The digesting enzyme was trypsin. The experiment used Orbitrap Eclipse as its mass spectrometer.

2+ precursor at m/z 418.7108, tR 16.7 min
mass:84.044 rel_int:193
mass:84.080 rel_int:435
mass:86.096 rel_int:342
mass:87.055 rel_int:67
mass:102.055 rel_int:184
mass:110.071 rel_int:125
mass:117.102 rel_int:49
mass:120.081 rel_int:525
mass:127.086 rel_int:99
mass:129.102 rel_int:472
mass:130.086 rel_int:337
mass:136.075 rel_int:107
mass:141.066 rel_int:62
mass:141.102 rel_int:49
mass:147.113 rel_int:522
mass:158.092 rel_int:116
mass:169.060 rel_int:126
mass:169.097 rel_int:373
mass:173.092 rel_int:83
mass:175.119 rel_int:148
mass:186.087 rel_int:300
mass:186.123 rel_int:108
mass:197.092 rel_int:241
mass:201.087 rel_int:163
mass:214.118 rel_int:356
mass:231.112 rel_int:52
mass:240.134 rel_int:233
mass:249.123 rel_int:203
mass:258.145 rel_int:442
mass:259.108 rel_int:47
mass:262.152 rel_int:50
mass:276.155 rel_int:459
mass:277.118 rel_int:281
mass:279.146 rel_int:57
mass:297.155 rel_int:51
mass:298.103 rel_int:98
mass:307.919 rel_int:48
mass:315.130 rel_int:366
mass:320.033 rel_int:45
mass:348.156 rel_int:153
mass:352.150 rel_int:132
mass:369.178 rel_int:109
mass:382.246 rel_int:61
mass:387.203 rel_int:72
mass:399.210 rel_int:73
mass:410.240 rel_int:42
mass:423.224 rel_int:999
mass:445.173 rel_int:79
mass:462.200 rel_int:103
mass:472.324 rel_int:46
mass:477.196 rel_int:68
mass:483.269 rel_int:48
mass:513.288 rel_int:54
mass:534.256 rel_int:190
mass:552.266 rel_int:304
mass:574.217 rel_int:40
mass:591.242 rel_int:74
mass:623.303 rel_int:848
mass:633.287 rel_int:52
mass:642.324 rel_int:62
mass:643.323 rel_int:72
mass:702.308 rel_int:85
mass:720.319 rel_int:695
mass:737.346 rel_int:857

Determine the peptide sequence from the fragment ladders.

The precursor has m/z 418.7108 and charge 2+, which gives a neutral mass of 835.407 Da.

In the y series, reading runs from the C-terminus and begins at water plus a proton (19.018):
y1 147.113: +128.095 = K
y2 276.155: +129.042 = E
y3 423.224: +147.069 = F
y4 552.266: +129.042 = E
y5 623.303: +71.037 = A
y6 737.346: +114.043 = N
From the last y ion to the whole peptide (MH+): 99.07 = V

The matched peptide is VNAEFEK, calculated mass 835.408 Da.

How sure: 0.99
Fragment matches: 147.11 [y1] | 276.16 [y2] | 423.22 [y3] | 552.27 [y4] | 623.30 [y5] | 737.35 [y6] | 369.18 [y6++] | 214.12 [b2] | 129.10 [y1-H2O] | 130.09 [y1-NH3] | 258.15 [y2-H2O] | 534.26 [y4-H2O] | 720.32 [y6-NH3] | 197.09 [b2-NH3] | 186.12 [a2] | 158.09 [NA-CO internal] | 173.09 [AE-CO internal] | 186.09 [NA internal] | 201.09 [AE internal] | 249.12 [EF-CO internal] | 259.11 [EF-H2O internal] | 277.12 [EF internal] | 315.13 [NAE internal] | 348.16 [AEF internal] | 462.20 [NAEF internal] | 477.20 [AEFE internal] | 84.04 [immonium E-H2O] | 84.08 [immonium K-NH3] | 87.06 [immonium N] | 102.06 [immonium E] | 120.08 [immonium F]